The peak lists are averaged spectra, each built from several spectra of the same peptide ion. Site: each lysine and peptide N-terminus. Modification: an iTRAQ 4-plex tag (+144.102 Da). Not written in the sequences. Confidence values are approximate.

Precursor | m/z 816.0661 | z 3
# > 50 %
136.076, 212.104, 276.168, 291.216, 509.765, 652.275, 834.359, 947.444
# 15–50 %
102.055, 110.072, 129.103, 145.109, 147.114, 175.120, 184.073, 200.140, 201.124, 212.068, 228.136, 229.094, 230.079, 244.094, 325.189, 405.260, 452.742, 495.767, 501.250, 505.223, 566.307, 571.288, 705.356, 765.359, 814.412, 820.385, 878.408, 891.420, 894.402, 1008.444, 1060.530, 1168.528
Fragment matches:
m/z 509.77: b7^2
m/z 136.08: immonium Y
m/z 276.17: y2
m/z 452.74: b6^2
m/z 566.31: b8^2
m/z 891.42: y8
m/z 501.25: b7-NH3^2
m/z 705.36: y6
m/z 145.11: cleaved tag
m/z 1168.53: y10
m/z 175.12: y1
m/z 820.39: y7
Peptide candidates:
#1 KGDSNNNLFNYADNLSDTR: 0.99
Theoretical neutral mass: 2445.1764 Da; Intensity explained: 37%; Bonds covered: 9 of 18

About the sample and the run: Sample origin: Plasmodium falciparum. Fragment ions were generated by HCD.